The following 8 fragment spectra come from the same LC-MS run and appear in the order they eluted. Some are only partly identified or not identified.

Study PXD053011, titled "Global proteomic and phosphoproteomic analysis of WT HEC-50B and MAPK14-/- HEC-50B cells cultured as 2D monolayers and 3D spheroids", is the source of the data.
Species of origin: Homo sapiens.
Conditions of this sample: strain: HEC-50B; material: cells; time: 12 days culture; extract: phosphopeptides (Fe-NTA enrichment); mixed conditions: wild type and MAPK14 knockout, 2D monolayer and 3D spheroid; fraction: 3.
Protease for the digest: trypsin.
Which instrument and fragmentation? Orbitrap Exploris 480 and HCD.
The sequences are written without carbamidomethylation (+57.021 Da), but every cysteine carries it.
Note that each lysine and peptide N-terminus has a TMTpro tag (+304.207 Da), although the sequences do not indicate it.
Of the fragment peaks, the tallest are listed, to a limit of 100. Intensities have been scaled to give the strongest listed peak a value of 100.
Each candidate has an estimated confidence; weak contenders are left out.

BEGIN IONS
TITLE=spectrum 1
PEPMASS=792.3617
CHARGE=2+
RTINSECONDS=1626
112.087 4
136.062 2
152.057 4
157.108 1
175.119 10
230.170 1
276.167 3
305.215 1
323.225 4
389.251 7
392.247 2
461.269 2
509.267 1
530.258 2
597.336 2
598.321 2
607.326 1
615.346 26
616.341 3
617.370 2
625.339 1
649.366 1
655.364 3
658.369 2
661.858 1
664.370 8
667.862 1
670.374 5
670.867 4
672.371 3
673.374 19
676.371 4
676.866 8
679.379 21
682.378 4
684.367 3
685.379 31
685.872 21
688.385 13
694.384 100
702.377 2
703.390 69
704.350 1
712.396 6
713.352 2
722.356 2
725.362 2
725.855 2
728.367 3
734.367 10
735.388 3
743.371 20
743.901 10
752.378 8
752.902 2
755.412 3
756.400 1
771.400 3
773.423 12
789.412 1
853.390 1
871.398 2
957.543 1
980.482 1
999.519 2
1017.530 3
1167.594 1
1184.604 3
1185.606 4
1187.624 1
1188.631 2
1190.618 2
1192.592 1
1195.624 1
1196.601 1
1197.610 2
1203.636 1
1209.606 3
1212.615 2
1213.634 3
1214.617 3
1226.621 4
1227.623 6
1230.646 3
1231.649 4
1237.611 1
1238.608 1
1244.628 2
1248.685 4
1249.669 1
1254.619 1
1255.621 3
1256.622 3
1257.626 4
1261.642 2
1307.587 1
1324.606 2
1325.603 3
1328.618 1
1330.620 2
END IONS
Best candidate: SS(+79.97)RSS(+79.97)PELTR, 55%; or SS(+79.97)RS(+79.97)SPELTR, 25%; or S(+79.97)SRSS(+79.97)PELTR, 5%
The doubt is over which residue is modified.
Protein match: Serine/arginine repetitive matrix protein 2 (SRRM2, Q9UQ35)
Peak labels (best match): [(615.346, "y5"), (743.371, "p-H3PO4++"), (175.119, "y1"), (389.251, "y3"), (112.087, "imm. R-NH3"), (771.400, "y7-H3PO4"), (684.367, "y6-H3PO4"), (276.167, "y2"), (597.336, "y5-H2O"), (871.398, "b5-H3PO4"), (392.247, "b1"), (461.269, "b2-H3PO4"), (598.321, "y5-NH3"), (617.370, "b3-H3PO4"), (305.215, "intact tag"), (157.108, "y1-H2O")]

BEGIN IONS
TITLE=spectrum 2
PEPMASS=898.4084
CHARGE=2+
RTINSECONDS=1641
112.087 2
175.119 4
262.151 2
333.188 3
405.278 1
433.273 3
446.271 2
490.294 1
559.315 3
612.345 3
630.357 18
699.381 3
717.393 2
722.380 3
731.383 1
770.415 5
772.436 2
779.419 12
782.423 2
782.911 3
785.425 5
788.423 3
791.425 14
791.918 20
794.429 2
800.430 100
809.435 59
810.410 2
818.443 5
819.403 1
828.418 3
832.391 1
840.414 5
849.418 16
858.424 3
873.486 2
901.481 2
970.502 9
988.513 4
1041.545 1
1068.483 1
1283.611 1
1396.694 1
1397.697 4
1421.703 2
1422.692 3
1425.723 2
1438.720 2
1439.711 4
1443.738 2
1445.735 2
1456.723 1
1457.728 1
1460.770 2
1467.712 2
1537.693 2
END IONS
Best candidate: QGS(+79.97)GRES(+79.97)PSLASR, 95%; or QGS(+79.97)GRESPS(+79.97)LASR, 5%
The doubt is over which residue is modified.
PTMs: phosphorylation on S3 and phosphorylation on S7; Protein match: Ataxin-2-like protein (ATXN2L, Q8WWM7)
Peak labels (best match): [(630.357, "y6"), (849.418, "p-H3PO4++"), (175.119, "y1"), (828.418, "y8-H3PO4"), (559.315, "b3-H3PO4"), (612.345, "y6-H2O"), (433.273, "b1"), (699.381, "y7-H3PO4"), (333.188, "y3"), (901.481, "b6-H3PO4"), (262.151, "y2"), (772.436, "b5-H3PO4"), (446.271, "y4"), (112.087, "imm. R-NH3"), (1041.545, "y10-H3PO4"), (490.294, "b2"), (1068.483, "b7-H3PO4"), (405.278, "a1")]

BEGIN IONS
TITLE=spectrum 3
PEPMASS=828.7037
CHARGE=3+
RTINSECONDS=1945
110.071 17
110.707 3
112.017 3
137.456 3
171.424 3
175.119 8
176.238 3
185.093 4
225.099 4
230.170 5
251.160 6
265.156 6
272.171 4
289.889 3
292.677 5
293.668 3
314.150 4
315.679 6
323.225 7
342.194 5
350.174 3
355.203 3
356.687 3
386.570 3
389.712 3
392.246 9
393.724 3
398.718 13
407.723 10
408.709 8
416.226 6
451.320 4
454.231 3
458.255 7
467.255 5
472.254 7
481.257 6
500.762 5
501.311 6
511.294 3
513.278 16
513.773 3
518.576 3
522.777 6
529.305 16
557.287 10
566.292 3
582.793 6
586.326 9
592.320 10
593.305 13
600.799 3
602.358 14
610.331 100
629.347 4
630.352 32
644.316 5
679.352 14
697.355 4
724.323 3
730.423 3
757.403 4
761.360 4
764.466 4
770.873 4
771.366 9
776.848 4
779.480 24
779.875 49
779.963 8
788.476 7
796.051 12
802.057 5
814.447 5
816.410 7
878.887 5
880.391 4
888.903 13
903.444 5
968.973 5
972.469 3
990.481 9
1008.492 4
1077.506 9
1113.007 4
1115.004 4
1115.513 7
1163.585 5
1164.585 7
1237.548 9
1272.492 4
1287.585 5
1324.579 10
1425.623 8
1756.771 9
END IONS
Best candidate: SHTPSFTSCSSSHS(+79.97)PPGPSR, 99%
PTMs: phosphorylation on S14; Protein match: RNA-binding protein 20 (RBM20, Q5T481)
Peak labels: [(610.331, "y6"), (630.352, "b3"), (110.071, "imm. H"), (513.278, "y5"), (529.305, "b2"), (602.358, "a3"), (679.352, "y7-H3PO4"), (888.903, "b14-H3PO4++"), (398.718, "b5-H2O++"), (593.305, "y6-NH3"), (796.051, "p-H3PO4+++"), (1324.579, "y13-H3PO4"), (407.723, "b5++"), (592.320, "y6-H2O"), (1077.506, "y11-H3PO4"), (1237.548, "y12-H3PO4"), (1756.771, "y17-H3PO4"), (990.481, "y10-H3PO4"), (392.246, "b1"), (1425.623, "y14-H3PO4"), (175.119, "y1"), (408.709, "y8-H3PO4++"), (816.410, "y8-H3PO4"), (472.254, "b6-H2O++"), (522.777, "b7-H2O++"), (265.156, "b2++"), (416.226, "y4"), (481.257, "b6++"), (501.311, "a2"), (315.679, "b3++"), (878.887, "y17-H3PO4++"), (903.444, "y9-H3PO4"), (225.099, "int SH"), (185.093, "int PS"), (776.848, "b12-H2O++"), (355.203, "b4-H2O++"), (566.292, "b8-H2O++"), (511.294, "b2-H2O")]

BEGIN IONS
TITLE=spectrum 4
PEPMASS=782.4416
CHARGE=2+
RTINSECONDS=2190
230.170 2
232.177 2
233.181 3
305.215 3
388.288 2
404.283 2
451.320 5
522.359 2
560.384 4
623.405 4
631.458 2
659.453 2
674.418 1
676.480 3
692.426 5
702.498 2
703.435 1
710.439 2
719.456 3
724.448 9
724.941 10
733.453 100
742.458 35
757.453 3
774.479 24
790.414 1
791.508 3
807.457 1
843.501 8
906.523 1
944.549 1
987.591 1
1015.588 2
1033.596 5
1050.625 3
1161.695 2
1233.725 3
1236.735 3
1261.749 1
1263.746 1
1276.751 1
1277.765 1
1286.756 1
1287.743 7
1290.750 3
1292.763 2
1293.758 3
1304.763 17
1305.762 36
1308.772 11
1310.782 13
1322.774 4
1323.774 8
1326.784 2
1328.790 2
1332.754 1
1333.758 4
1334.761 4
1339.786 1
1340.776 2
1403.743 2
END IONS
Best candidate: VRVDS(+79.97)TAK, 99%
PTMs: phosphorylation on S5; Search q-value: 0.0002; Protein match: T-complex protein 1 subunit beta (CCT2, P78371)
Peak labels: [(733.453, "p-H3PO4++"), (774.479, "b4"), (843.501, "b5-H3PO4"), (692.426, "y4-H3PO4"), (451.320, "y1"), (623.405, "y3"), (560.384, "b2"), (305.215, "intact tag"), (757.453, "b4-NH3"), (522.359, "y2"), (631.458, "a3"), (1015.588, "b7-H3PO4"), (404.283, "b1"), (659.453, "b3"), (807.457, "y5-H3PO4"), (944.549, "b6-H3PO4"), (906.523, "y6-H3PO4")]

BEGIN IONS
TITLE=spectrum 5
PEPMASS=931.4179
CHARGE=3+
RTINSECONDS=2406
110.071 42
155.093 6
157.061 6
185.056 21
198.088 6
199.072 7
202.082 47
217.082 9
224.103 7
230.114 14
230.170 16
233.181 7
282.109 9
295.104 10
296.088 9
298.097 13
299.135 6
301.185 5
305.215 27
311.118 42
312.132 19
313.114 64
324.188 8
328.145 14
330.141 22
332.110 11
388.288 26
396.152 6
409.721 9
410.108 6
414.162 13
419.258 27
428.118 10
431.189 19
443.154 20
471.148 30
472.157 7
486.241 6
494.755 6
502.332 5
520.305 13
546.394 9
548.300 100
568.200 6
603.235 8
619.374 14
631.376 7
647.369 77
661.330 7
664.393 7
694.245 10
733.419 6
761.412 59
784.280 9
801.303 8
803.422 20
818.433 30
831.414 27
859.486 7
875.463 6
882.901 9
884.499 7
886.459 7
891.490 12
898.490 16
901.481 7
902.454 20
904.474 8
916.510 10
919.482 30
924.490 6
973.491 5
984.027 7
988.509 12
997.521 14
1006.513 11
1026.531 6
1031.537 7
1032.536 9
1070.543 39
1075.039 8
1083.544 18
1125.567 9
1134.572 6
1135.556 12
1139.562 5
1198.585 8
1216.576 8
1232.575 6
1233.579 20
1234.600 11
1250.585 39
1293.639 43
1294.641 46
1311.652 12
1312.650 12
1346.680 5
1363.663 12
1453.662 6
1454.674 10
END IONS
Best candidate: NEVNGTSEDIKS(+79.97)EGDTQS(+79.97)N, 90%
PTMs: phosphorylation on S12 and phosphorylation on S18; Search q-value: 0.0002; Protein match: Luc7-like protein 3 (LUC7L3, O95232)
Peak labels: [(548.300, "b2"), (647.369, "b3"), (761.412, "b4"), (202.082, "y2-H3PO4"), (1250.585, "b9"), (818.433, "b5"), (919.482, "b6"), (305.215, "intact tag"), (419.258, "b1"), (330.141, "y3-H3PO4"), (902.454, "b6-NH3"), (431.189, "y4-H3PO4"), (1083.544, "b15-H3PO4++"), (898.490, "b11++"), (619.374, "a3"), (997.521, "b13-H3PO4++"), (230.114, "int TQ"), (520.305, "a2"), (1363.663, "b10"), (1135.556, "b8"), (988.509, "b7-H2O"), (891.490, "a6"), (332.110, "int SED"), (1006.513, "b7"), (428.118, "y3"), (546.394, "int IK"), (217.082, "int SE"), (603.235, "y6-H3PO4"), (199.072, "int SE-H2O"), (410.108, "y3-H2O"), (733.419, "a4"), (1232.575, "b9-H2O")]

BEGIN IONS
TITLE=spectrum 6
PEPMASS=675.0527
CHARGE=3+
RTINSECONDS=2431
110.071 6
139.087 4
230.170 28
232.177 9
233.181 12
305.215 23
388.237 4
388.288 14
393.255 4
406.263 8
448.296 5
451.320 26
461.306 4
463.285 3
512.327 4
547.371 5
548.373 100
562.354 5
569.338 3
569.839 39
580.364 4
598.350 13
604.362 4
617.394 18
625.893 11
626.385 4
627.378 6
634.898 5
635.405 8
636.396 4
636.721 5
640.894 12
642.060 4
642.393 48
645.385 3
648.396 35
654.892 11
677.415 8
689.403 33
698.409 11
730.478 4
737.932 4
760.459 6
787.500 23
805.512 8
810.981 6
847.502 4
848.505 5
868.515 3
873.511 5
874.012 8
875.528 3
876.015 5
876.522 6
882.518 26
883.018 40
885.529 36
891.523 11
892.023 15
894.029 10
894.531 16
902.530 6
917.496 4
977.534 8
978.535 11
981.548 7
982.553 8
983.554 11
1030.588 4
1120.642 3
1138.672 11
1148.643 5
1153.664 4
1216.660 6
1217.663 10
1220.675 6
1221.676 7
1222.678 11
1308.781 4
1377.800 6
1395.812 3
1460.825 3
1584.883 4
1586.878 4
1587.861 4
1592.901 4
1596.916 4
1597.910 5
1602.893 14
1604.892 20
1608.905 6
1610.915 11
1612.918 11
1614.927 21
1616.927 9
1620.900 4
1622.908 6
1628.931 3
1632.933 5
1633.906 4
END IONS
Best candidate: TGKQDGLS(+79.97)PK, 99%
PTMs: phosphorylation on S8; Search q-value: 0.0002; Protein match: SH3 and PX domain-containing protein 2B (SH3PXD2B, A1X283)
Peak labels: [(548.373, "y2"), (642.393, "p-H3PO4+++"), (569.839, "b5++"), (689.403, "b8-H3PO4++"), (451.320, "y1"), (305.215, "intact tag"), (787.500, "y5-H3PO4"), (617.394, "y3-H3PO4"), (598.350, "b6++"), (1138.672, "b5"), (654.892, "b7++"), (406.263, "b1"), (1377.800, "b8-H3PO4"), (760.459, "y9-H3PO4++"), (902.530, "y6-H3PO4"), (448.296, "b3++"), (512.327, "b4++"), (737.932, "b9-H3PO4++"), (730.478, "y4-H3PO4"), (1308.781, "b7"), (1030.588, "y7-H3PO4"), (463.285, "b2")]

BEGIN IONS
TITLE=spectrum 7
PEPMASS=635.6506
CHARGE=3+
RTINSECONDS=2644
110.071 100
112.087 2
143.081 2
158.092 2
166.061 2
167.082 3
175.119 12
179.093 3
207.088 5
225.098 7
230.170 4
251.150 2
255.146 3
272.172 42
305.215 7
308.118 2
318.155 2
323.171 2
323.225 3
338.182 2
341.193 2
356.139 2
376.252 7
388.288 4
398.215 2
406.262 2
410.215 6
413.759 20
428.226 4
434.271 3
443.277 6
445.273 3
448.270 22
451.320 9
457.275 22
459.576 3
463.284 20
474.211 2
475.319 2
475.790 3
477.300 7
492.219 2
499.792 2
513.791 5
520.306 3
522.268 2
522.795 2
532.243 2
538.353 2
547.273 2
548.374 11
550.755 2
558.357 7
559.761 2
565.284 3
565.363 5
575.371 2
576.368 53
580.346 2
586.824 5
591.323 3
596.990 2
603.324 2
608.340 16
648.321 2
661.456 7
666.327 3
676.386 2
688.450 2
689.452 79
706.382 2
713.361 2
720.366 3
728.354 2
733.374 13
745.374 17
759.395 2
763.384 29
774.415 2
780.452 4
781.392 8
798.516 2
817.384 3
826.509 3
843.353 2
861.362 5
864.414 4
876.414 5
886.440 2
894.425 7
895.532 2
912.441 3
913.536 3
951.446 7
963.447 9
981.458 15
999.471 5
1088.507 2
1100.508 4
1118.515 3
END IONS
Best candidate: ASLLHSMPTHSS(+79.97)PR, 95%
PTMs: phosphorylation on S12; Protein match: CLIP-associating protein 2 (CLASP2, O75122)
Peak labels: [(110.071, "imm. H"), (689.452, "b4"), (576.368, "b3"), (272.172, "y2"), (763.384, "y7-H3PO4"), (448.270, "b6-H2O++"), (457.275, "b6++"), (413.759, "b5++"), (463.284, "b2"), (981.458, "y9-H3PO4"), (175.119, "y1"), (548.374, "a3"), (225.098, "int HS"), (376.252, "b1"), (558.357, "b3-H2O"), (894.425, "y8-H3PO4"), (305.215, "intact tag"), (661.456, "a4"), (513.791, "b7-H2O++"), (207.088, "int HS-H2O"), (861.362, "y7"), (428.226, "y4-H3PO4"), (1118.515, "y10-H3PO4"), (826.509, "b5"), (817.384, "b12++"), (445.273, "b2-H2O"), (255.146, "y2-NH3"), (913.536, "b6"), (666.327, "y6-H3PO4"), (565.284, "y5-H3PO4"), (251.150, "int LH"), (112.087, "imm. R-NH3"), (895.532, "b6-H2O"), (341.193, "y3-H3PO4"), (559.761, "y10-H3PO4++"), (356.139, "int HSM"), (522.795, "b7++"), (843.353, "y7-H2O"), (158.092, "y1-NH3"), (798.516, "a5"), (338.182, "int LHS")]

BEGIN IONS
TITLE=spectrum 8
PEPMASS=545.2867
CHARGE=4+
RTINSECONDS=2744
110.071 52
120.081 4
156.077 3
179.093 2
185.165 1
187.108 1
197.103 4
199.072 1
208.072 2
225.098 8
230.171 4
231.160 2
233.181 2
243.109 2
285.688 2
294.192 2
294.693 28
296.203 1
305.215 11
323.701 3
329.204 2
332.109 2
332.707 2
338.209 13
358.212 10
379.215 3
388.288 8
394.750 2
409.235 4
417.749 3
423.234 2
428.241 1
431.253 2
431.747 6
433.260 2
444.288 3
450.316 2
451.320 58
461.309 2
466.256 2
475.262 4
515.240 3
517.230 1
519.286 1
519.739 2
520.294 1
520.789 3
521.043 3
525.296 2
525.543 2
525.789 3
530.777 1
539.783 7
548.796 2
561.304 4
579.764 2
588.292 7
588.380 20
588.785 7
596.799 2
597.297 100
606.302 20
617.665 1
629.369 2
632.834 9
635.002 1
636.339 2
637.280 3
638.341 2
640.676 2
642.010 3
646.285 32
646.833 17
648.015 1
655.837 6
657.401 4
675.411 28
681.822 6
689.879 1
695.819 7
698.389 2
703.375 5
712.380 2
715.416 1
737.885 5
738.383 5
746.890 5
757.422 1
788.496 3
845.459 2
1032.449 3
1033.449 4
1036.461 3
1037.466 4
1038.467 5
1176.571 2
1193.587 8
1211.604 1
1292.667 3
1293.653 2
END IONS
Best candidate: RQGS(+79.97)FSEDVISHK, 99%
PTMs: phosphorylation on S4; Protein match: Microtubule-actin cross-linking factor 1, isoforms 1/2/3/4/5 (MACF1, Q9UPN3)
Peak labels: [(597.297, "b8-H3PO4++"), (451.320, "y1"), (110.071, "imm. H"), (646.285, "b8++"), (675.411, "y3"), (294.693, "y2++"), (588.380, "y2"), (646.833, "b9-H3PO4++"), (338.209, "y3++"), (305.215, "intact tag"), (358.212, "b4-H3PO4++"), (1193.587, "b8-H3PO4"), (225.098, "int SH"), (695.819, "b9++"), (539.783, "b7-H3PO4++"), (431.747, "b5-H3PO4++"), (703.375, "b10-H3PO4++"), (746.890, "b11-H3PO4++"), (197.103, "int SH-CO"), (120.081, "imm. F"), (657.401, "y3-H2O"), (475.262, "b6-H3PO4++"), (520.789, "p-H3PO4++++"), (788.496, "y4"), (444.288, "y5++"), (323.701, "b3++"), (521.043, "p-H3PO4++++ isotope"), (637.280, "b8-H2O++"), (1292.667, "b9-H3PO4"), (329.204, "y3-H2O++"), (579.764, "b7-H2O++"), (332.109, "int SED"), (629.369, "b3-NH3"), (394.750, "y4++"), (231.160, "b1++"), (715.416, "b4-H3PO4")]